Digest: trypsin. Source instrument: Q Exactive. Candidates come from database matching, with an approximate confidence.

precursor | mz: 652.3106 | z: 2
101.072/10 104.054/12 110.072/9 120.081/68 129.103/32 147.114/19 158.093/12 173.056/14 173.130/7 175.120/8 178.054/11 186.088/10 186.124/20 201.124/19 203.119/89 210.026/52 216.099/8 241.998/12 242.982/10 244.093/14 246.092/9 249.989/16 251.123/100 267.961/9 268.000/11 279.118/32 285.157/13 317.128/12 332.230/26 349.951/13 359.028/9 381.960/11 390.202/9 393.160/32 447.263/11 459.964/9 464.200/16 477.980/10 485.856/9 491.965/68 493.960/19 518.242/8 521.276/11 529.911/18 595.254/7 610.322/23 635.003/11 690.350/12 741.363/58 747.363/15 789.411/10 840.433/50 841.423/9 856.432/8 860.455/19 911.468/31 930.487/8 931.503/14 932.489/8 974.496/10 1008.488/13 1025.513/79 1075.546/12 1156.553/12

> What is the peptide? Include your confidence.
FMNAVMYDGKK
Estimated probability: 99%

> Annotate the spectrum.
ion	m/z
a2	251.123
y9	1025.513
immonium F	120.081
y6	741.363
y7	840.433
b3	393.160
y1-H2O	129.103
b2	279.118
y8	911.468
y3	332.230
y5	610.322
internal GK	186.124
y1	147.114
b4	464.200
internal DG	173.056
y9-NH3	1008.488
internal NAV	285.157
internal NA-CO	158.093
y10	1156.553
immonium M	104.054
internal MNA	317.128
y4	447.263
internal NA	186.088
internal MN	246.092

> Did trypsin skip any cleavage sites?
The sequence shows 1: after K10.

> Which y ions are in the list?
y1, y3, y4, y5, y6, y7, y8, y9 and y10.